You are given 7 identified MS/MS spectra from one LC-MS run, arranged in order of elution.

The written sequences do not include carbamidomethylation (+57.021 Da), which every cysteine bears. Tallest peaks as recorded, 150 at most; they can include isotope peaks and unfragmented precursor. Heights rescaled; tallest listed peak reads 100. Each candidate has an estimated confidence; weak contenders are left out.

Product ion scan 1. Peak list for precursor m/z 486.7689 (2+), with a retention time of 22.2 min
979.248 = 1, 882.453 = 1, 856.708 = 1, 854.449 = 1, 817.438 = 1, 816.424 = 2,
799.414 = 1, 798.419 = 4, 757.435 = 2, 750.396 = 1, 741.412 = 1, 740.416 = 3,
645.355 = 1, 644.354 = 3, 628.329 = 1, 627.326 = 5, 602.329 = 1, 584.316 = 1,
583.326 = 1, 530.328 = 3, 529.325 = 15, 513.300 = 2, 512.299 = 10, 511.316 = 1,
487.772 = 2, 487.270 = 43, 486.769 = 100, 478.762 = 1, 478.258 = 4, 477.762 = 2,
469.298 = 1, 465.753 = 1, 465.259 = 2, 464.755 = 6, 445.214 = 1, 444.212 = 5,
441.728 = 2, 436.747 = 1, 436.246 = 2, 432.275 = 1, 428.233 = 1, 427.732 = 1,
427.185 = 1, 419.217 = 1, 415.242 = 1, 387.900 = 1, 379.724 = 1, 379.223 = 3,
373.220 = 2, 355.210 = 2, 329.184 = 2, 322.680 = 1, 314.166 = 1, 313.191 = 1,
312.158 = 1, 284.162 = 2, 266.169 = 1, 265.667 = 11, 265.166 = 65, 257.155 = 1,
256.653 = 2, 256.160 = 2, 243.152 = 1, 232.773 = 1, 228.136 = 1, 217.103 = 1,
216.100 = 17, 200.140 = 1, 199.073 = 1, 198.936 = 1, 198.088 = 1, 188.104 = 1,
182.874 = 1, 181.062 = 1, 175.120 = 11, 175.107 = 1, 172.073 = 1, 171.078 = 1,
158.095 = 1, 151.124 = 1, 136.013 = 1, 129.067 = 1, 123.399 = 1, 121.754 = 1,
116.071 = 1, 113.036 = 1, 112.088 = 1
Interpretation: TNIDPTRR
Confidence: 99%
Interpreted peaks:
175.120	y1 +R
432.275	y3 +TR
529.325	y4 +P
265.166	y4²⁺
644.354	y5 +D
322.680	y5²⁺
757.435	y6 +I
379.223	y6²⁺
436.246	y7²⁺ +N
216.100	b2 +TN
329.184	b3 +I
444.212	b4 +D
798.419	b7 +PTR
158.095	y1-NH3
415.242	y3-NH3
511.316	y4-H2O
512.299	y4-NH3
256.160	y4-H2O²⁺
256.653	y4-NH3²⁺
627.326	y5-NH3
314.166	y5-NH3²⁺
740.416	y6-NH3
854.449	y7-NH3
427.732	y7-NH3²⁺
198.088	b2-H2O
199.073	b2-NH3
312.158	b3-NH3
427.185	b4-NH3
188.104	a2
477.762	precursor-H2O²⁺
478.258	precursor-NH3²⁺
486.769	precursor²⁺
200.140	int. NI-CO
228.136	int. NI
355.210	int. PTR
112.088	Imm-R-NH3
217.103	b2 isotope
257.155	y4-NH3²⁺ isotope
265.667	y4²⁺ isotope
266.169	y4²⁺ 2nd isotope
379.724	y6²⁺ isotope
428.233	y7-NH3²⁺ isotope
436.747	y7²⁺ isotope
445.214	b4 isotope
478.762	precursor-NH3²⁺ isotope
487.270	precursor²⁺ isotope
487.772	precursor²⁺ 2nd isotope
513.300	y4-NH3 isotope
530.328	y4 isotope
628.329	y5-NH3 isotope
645.355	y5 isotope
741.412	y6-NH3 isotope

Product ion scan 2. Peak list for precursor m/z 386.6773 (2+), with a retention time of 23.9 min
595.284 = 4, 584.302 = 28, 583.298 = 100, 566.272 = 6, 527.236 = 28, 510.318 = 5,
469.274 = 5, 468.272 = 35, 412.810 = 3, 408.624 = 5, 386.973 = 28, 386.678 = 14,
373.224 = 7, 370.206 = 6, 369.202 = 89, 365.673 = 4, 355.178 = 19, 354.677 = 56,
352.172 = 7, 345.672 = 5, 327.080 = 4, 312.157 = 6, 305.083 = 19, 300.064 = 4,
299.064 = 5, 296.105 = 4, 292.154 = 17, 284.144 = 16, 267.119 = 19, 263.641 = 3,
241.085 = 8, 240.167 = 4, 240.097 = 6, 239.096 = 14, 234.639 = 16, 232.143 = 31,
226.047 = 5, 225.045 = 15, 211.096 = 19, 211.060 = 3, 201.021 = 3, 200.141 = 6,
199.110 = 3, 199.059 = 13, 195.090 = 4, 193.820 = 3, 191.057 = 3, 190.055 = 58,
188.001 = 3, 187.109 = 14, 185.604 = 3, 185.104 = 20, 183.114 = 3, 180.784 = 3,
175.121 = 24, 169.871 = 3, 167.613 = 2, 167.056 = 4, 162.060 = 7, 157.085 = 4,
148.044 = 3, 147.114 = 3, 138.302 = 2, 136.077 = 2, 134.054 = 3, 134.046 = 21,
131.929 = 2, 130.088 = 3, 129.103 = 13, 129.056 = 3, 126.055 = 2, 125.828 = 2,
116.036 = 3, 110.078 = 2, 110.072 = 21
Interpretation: [+42.0106]-M[+15.9949]DVHGR
Confidence: 98%
Interpreted peaks:
175.121	y1 +R
232.143	y2 +G
369.202	y3 +H
468.272	y4 +V
234.639	y4²⁺
583.298	y5 +D
292.154	y5²⁺
190.055	b1 +[+42.0106]-M[+15.9949]
305.083	b2 +D
352.172	y3-NH3
566.272	y5-NH3
241.085	b2-CH4SO
162.060	a1
354.677	precursor-CH4SO²⁺
386.678	precursor²⁺
195.090	int. HG
110.072	Imm-H
191.057	b1 isotope
355.178	precursor-CH4SO²⁺ isotope
370.206	y3 isotope
469.274	y4 isotope
584.302	y5 isotope

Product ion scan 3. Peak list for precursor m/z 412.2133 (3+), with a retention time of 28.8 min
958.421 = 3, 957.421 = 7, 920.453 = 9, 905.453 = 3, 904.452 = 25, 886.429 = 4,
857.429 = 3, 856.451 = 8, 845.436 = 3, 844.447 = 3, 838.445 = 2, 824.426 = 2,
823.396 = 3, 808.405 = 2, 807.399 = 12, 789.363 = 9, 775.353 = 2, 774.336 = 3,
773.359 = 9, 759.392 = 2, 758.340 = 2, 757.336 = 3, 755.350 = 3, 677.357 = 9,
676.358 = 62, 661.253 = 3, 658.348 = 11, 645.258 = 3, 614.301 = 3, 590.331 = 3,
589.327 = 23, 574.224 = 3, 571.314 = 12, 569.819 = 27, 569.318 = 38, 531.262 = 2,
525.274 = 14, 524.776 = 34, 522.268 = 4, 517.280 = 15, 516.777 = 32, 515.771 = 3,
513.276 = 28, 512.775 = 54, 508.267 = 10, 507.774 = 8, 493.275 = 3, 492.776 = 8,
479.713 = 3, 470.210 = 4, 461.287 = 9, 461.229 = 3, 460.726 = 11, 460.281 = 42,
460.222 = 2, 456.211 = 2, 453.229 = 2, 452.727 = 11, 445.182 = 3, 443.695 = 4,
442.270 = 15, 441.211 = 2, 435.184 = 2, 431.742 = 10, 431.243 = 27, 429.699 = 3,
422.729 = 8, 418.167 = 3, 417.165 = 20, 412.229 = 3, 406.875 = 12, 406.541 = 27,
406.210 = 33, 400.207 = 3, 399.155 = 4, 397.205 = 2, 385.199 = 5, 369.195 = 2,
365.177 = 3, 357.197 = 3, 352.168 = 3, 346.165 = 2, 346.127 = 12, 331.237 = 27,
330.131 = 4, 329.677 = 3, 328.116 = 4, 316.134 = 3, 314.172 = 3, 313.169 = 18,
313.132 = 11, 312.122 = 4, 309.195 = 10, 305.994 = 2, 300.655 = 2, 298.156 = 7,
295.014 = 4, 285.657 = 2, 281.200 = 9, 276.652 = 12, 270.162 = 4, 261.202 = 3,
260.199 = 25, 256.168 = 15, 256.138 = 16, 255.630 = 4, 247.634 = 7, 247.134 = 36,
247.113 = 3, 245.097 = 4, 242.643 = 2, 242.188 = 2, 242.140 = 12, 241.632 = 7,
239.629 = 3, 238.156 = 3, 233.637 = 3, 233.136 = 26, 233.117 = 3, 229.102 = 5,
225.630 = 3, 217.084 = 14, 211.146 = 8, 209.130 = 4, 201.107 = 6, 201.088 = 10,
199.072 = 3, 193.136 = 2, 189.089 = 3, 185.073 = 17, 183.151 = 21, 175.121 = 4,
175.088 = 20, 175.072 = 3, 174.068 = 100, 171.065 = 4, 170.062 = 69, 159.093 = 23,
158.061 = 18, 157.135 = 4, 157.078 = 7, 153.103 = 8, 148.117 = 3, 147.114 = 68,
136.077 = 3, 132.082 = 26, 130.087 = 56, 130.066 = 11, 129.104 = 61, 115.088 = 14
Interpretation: WKPM[+15.9949]SEEAIK
Confidence: 99%
Interpreted peaks:
147.114	y1 +K
260.199	y2 +I
331.237	y3 +A
460.281	y4 +E
589.327	y5 +E
676.358	y6 +S
823.396	y7 +M[+15.9949]
920.453	y8 +P
460.726	y8²⁺
524.776	y9²⁺ +K
775.353	b6
129.104	y1-H2O
130.087	y1-NH3
242.188	y2-H2O
442.270	y4-H2O
571.314	y5-H2O
658.348	y6-H2O
329.677	y6-H2O²⁺
759.392	y7-CH4SO
856.451	y8-CH4SO
492.776	y9-CH4SO²⁺
515.771	y9-H2O²⁺
298.156	b2-NH3
757.336	b6-H2O
443.695	b7-H2O²⁺
957.421	b8-H2O
406.210	precursor-H2O³⁺
312.122	int. EEA-H2O
314.172	int. EAI
328.116	int. SEE-H2O
330.131	int. EEA
346.127	int. SEE
417.165	int. SEEA
661.253	int. PM[+15.9949]SEEA
159.093	Imm-W
148.117	y1 isotope
261.202	y2 isotope
406.541	precursor-H2O³⁺ isotope
406.875	precursor-H2O³⁺ 2nd isotope
418.167	int. SEEA isotope
461.229	y8²⁺ isotope
461.287	y4 isotope
493.275	y9-CH4SO²⁺ isotope
525.274	y9²⁺ isotope
590.331	y5 isotope
677.357	y6 isotope
758.340	b6-H2O isotope
958.421	b8-H2O isotope

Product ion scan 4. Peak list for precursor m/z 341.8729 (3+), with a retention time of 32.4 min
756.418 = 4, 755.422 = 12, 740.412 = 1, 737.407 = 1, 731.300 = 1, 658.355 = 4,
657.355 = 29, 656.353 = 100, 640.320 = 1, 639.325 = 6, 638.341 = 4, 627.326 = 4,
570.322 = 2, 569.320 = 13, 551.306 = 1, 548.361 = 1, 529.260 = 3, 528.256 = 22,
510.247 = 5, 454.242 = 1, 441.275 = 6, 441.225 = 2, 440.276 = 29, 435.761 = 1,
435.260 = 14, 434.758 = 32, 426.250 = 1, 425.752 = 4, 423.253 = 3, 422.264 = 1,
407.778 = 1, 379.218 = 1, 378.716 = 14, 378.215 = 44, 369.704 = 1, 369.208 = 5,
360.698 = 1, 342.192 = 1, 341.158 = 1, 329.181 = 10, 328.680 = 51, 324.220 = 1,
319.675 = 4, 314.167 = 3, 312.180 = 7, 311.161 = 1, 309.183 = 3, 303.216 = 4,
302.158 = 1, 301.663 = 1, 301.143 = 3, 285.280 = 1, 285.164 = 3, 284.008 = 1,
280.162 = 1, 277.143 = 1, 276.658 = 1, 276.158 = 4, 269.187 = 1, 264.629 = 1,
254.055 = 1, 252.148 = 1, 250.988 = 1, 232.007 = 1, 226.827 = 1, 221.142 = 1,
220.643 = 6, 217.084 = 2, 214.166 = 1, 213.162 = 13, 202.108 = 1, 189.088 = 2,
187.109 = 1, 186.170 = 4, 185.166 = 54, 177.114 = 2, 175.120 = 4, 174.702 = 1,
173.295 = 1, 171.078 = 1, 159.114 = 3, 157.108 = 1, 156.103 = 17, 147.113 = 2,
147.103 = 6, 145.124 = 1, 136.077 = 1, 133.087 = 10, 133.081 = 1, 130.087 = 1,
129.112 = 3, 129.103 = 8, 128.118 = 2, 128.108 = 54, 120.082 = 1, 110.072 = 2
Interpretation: [+42.0106]-LLVSEHRK
Confidence: 99%
Interpreted peaks:
147.113	y1 +K
303.216	y2 +R
440.276	y3 +H
220.643	y3²⁺
569.320	y4 +E
285.164	y4²⁺
656.353	y5 +S
328.680	y5²⁺
755.422	y6 +V
378.215	y6²⁺
434.758	y7²⁺ +L
156.103	b1 +[+42.0106]-L
269.187	b2 +L
129.103	y1-H2O
130.087	y1-NH3
422.264	y3-H2O
423.253	y3-NH3
551.306	y4-H2O
276.158	y4-H2O²⁺
638.341	y5-H2O
639.325	y5-NH3
319.675	y5-H2O²⁺
737.407	y6-H2O
369.208	y6-H2O²⁺
369.704	y6-NH3²⁺
425.752	y7-H2O²⁺
128.108	a1
159.114	int. VS-CO
185.166	int. LV-CO
187.109	int. VS
189.088	int. SE-CO
213.162	int. LV
217.084	int. SE
510.247	int. SEHR
110.072	Imm-H
129.112	a1 isotope
157.108	b1 isotope
186.170	int. LV-CO isotope
214.166	int. LV isotope
221.142	y3²⁺ isotope
276.658	y4-H2O²⁺ isotope
329.181	y5²⁺ isotope
378.716	y6²⁺ isotope
379.218	y6²⁺ 2nd isotope
426.250	y7-H2O²⁺ isotope
435.260	y7²⁺ isotope
435.761	y7²⁺ 2nd isotope
570.322	y4 isotope
657.355	y5 isotope
658.355	y5 2nd isotope

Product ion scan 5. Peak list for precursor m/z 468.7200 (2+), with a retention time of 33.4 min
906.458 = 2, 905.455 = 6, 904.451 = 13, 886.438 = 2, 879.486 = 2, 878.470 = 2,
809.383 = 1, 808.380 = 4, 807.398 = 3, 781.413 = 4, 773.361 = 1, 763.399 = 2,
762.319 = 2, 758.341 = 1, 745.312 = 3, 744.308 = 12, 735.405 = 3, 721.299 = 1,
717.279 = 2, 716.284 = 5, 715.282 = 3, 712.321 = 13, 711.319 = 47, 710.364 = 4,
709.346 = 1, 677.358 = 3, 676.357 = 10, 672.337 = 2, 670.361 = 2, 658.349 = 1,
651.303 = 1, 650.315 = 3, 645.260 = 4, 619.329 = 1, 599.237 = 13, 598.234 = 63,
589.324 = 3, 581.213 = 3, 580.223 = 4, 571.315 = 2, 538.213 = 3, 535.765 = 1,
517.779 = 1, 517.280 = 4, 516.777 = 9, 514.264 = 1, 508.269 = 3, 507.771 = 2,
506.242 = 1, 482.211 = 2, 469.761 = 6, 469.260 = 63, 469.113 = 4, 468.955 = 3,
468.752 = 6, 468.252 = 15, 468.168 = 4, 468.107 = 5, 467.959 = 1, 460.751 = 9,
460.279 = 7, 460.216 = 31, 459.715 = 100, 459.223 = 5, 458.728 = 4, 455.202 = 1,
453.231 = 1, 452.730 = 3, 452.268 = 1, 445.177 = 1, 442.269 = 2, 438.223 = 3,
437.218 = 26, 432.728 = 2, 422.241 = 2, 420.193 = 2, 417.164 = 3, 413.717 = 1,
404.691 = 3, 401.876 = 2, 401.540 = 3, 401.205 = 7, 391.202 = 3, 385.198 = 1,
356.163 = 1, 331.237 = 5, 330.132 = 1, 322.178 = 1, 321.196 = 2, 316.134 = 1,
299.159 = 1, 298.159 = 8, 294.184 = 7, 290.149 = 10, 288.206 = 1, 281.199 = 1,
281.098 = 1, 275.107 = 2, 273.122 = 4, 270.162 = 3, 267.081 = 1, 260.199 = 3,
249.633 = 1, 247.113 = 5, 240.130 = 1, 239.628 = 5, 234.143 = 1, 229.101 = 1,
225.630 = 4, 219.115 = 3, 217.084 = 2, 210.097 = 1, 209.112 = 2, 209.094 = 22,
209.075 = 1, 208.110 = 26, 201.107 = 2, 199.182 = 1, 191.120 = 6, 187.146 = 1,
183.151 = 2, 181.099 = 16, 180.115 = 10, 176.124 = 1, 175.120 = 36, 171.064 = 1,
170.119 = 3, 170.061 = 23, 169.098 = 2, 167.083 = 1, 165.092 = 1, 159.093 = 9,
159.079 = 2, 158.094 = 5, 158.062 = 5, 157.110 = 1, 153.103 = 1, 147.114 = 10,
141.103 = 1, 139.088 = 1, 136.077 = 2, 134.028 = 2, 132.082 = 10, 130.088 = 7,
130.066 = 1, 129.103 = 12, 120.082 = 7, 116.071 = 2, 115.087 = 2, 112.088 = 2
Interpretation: Q[+0.9840]PICFDR
Confidence: 95%
Interpreted peaks:
175.120	y1 +R
290.149	y2 +D
437.218	y3 +F
762.319	b6
157.110	y1-H2O
158.094	y1-NH3
273.122	y2-NH3
420.193	y3-NH3
580.223	y4-NH3
209.094	b2-H2O
322.178	b3-H2O
482.211	b4-H2O
744.308	b6-H2O
459.715	precursor-H2O²⁺
112.088	Imm-R-NH3
120.082	Imm-F
176.124	y1 isotope
210.097	b2-H2O isotope
438.223	y3 isotope
460.216	precursor-H2O²⁺ isotope
745.312	b6-H2O isotope

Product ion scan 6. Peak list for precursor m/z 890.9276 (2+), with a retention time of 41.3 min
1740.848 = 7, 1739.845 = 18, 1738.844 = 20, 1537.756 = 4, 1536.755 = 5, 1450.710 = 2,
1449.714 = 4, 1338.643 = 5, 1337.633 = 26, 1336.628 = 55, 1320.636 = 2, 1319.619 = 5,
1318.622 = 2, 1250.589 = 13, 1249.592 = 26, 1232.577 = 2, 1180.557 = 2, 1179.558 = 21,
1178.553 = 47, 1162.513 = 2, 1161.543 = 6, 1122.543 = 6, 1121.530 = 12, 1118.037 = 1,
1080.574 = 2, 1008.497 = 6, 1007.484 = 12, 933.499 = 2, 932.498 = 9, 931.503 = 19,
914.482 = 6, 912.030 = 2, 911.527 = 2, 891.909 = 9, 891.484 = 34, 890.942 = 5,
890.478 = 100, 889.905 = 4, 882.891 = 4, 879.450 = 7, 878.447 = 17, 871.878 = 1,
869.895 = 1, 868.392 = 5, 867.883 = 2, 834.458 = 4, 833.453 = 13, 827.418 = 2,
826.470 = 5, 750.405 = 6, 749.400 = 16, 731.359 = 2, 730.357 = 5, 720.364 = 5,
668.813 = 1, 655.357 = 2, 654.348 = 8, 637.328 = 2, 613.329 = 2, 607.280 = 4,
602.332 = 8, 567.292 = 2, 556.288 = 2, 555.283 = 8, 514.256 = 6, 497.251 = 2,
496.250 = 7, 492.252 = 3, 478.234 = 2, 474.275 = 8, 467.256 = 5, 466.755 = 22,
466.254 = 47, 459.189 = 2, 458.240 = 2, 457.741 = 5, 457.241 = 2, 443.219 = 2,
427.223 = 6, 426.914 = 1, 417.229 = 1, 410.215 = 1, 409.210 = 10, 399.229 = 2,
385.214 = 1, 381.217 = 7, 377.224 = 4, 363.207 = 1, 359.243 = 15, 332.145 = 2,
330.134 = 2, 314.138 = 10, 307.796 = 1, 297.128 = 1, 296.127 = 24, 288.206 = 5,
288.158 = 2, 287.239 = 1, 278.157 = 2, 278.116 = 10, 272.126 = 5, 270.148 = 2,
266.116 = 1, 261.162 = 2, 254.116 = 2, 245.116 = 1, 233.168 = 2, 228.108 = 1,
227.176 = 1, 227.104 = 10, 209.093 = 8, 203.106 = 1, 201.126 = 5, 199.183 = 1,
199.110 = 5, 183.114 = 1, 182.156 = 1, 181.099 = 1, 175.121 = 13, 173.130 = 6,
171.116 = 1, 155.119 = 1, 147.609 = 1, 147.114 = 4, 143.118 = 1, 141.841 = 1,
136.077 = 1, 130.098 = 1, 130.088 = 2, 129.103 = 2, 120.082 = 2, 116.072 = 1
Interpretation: [+42.0106]-TTSISAGNEEFQDAIR
Confidence: 99%
Interpreted peaks:
175.121	y1 +R
288.206	y2 +I
359.243	y3 +A
474.275	y4 +D
602.332	y5 +Q
749.400	y6 +F
878.447	y7 +E
1007.484	y8 +E
1121.530	y9 +N
1178.553	y10 +G
1249.592	y11 +A
1336.628	y12 +S
668.813	y12²⁺
1449.714	y13 +I
1536.755	y14 +S
245.116	b2 +[+42.0106]-TT
332.145	b3 +S
457.241	y4-NH3
1161.543	y10-NH3
1232.577	y11-NH3
1318.622	y12-H2O
1319.619	y12-NH3
227.104	b2-H2O
314.138	b3-H2O
427.223	b4-H2O
514.256	b5-H2O
1162.513	b11-NH3
116.072	a1
173.130	int. SI-CO
183.114	int. SI-H2O
201.126	int. SI
270.148	int. SIS-H2O
288.158	int. SIS
120.082	Imm-F
228.108	b2-H2O isotope
750.405	y6 isotope
879.450	y7 isotope
1122.543	y9 isotope
1179.558	y10 isotope
1180.557	y10 2nd isotope
1250.589	y11 isotope
1337.633	y12 isotope
1338.643	y12 2nd isotope
1450.710	y13 isotope
1537.756	y14 isotope

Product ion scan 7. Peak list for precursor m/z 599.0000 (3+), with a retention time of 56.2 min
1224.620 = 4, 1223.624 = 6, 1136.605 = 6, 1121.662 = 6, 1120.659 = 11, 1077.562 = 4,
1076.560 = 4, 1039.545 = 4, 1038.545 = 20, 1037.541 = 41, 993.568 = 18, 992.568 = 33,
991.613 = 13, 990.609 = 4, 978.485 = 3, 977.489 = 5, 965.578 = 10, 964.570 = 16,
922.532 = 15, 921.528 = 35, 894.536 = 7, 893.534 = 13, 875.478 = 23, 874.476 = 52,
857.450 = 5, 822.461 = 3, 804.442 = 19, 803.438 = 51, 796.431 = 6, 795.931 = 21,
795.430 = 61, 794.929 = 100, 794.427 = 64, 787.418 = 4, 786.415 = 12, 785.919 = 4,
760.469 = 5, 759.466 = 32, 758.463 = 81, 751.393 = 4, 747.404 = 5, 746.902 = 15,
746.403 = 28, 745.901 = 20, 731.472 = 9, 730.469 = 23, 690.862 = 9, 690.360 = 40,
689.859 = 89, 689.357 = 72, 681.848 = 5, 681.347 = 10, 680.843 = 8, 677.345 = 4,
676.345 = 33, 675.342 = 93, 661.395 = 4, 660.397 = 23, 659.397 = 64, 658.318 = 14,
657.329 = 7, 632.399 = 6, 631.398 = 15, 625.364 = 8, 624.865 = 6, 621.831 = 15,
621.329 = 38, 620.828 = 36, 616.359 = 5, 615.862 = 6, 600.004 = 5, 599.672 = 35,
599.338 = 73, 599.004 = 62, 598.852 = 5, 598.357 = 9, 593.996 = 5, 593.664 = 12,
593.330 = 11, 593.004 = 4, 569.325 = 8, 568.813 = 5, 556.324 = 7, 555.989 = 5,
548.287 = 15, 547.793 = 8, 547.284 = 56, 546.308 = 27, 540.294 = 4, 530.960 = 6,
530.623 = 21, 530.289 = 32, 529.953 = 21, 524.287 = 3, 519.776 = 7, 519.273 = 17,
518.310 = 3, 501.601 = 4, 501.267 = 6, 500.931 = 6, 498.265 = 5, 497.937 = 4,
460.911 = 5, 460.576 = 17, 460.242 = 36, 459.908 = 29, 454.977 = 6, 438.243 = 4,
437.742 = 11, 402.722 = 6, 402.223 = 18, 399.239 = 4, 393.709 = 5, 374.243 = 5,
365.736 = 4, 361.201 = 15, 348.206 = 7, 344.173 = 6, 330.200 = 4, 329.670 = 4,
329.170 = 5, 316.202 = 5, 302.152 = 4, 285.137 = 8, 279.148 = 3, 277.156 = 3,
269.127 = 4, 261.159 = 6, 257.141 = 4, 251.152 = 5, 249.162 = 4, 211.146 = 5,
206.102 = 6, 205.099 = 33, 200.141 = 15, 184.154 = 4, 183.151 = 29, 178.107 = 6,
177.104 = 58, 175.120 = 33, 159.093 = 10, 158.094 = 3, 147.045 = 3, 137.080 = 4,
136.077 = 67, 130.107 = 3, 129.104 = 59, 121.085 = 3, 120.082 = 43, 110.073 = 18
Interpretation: ERLFLVYAKQWWR
Confidence: 90%
Interpreted peaks:
175.120	y1 +R
361.201	y2 +W
547.284	y3 +W
675.342	y4 +Q
803.438	y5 +K
402.223	y5²⁺
874.476	y6 +A
437.742	y6²⁺
1037.541	y7 +Y
519.273	y7²⁺
1136.605	y8 +V
568.813	y8²⁺
555.989	y12³⁺
399.239	b3 +ERL
546.308	b4 +F
659.397	b5 +L
330.200	b5²⁺
758.463	b6 +V
921.528	b7 +Y
992.568	b8 +A
1120.659	b9 +K
624.865	b10²⁺ +Q
158.094	y1-NH3
344.173	y2-NH3
657.329	y4-H2O
658.318	y4-NH3
786.415	y5-NH3
393.709	y5-NH3²⁺
857.450	y6-NH3
269.127	b2-NH3
615.862	b10-H2O²⁺
518.310	a4
631.398	a5
730.469	a6
893.534	a7
964.570	a8
593.004	precursor-H2O³⁺
593.330	precursor-NH3³⁺
599.004	precursor³⁺
200.141	int. AK
120.082	Imm-F
136.077	Imm-Y
159.093	Imm-W
121.085	Imm-F isotope
137.080	Imm-Y isotope
402.722	y5²⁺ isotope
438.243	y6²⁺ isotope
519.776	y7²⁺ isotope
548.287	y3 isotope
556.324	y12³⁺ isotope
593.664	precursor-NH3³⁺ isotope
593.996	precursor-NH3³⁺ 2nd isotope
599.338	precursor³⁺ isotope
599.672	precursor³⁺ 2nd isotope
600.004	precursor³⁺ 3rd isotope
616.359	b10-H2O²⁺ isotope
625.364	b10²⁺ isotope
632.399	a5 isotope
660.397	b5 isotope
661.395	b5 2nd isotope
676.345	y4 isotope
677.345	y4 2nd isotope
731.472	a6 isotope
759.466	b6 isotope
760.469	b6 2nd isotope
787.418	y5-NH3 isotope
804.442	y5 isotope
875.478	y6 isotope
894.536	a7 isotope
922.532	b7 isotope
965.578	a8 isotope
993.568	b8 isotope
1038.545	y7 isotope
1039.545	y7 2nd isotope
1121.662	b9 isotope

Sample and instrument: The specimen is from Homo sapiens. Digestion of the proteins employed trypsin. Fragmentation = HCD.